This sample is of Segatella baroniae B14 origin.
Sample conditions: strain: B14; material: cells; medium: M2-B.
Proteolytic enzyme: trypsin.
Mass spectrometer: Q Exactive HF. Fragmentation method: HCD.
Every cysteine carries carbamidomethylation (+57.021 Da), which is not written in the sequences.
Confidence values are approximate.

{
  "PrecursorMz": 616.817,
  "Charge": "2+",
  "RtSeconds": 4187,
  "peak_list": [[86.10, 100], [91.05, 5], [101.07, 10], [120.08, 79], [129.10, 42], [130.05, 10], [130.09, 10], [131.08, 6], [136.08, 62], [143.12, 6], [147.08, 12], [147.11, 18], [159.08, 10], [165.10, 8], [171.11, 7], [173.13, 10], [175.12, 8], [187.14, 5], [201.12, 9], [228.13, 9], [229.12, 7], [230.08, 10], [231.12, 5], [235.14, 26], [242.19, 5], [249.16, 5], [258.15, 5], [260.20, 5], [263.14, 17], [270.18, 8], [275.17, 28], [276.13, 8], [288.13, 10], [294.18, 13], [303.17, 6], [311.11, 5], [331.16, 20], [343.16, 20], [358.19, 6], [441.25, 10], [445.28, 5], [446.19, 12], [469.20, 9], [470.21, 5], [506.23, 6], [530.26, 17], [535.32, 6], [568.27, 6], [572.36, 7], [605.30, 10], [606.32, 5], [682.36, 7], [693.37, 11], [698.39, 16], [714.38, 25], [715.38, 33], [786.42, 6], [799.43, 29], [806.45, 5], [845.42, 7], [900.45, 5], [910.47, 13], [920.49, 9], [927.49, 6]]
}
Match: GTFQTGSLFFK (prob. 99%)
Mods: none
Molecular formula: C59H85N13O16
Intensity explained: 41%
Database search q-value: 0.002
Source protein: Galacturan 1,4-alpha-galacturonidase (PBR_0315, D8E089)
Location: 94-104
Precursor neutral mass: 1231.619 Da
Order not shown by the fragments: G1-T2, G6-L8
Annotation:
ion	m/z
imm L/I	86.10
imm Q	101.07
imm F	120.08
y1-18	129.10
y1-17	130.09
a2	131.08
y1	147.11
b2	159.08
internal-GSL	258.15
b3-18	288.13
y2	294.18
y3	441.25
y6	698.39
y7	799.43
y8-17	910.47
y8	927.49